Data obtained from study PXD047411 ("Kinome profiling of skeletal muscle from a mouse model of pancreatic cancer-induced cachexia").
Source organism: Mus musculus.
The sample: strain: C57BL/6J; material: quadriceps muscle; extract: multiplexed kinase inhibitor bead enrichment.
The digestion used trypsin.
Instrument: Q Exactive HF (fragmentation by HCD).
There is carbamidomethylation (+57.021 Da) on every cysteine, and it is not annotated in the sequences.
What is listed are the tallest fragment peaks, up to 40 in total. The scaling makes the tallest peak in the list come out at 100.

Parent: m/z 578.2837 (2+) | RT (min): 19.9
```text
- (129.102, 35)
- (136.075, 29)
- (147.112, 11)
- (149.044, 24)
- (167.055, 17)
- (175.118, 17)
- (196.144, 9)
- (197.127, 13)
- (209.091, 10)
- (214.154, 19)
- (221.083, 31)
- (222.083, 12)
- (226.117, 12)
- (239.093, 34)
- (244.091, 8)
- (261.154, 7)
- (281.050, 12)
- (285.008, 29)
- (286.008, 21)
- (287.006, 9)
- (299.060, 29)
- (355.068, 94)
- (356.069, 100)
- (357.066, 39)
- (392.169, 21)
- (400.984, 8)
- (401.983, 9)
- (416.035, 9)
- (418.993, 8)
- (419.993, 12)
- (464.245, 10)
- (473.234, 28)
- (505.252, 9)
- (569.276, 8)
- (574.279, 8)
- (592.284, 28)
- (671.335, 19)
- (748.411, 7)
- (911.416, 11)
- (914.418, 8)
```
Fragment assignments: y1 +K (147.112), y4 +PND (473.234), y5 +T (574.279), y6 +P (671.335), y8 +NE (914.418), y1-H2O (129.102), y9-H2O²⁺ (505.252), a2 (214.154), parent-H2O²⁺ (569.276)
Candidates:
- QINEPTPNDK | 0.90
Modifications: none | Theoretical neutral mass: 1154.5568 Da | Precursor mass error: -3.4 ppm | Share of listed intensity explained: 18% | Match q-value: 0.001 | Protein: Myomesin-1 (Myom1, Q62234) | Order not fixed by the main ion series: Q1-I2, N3-E4, P7-D9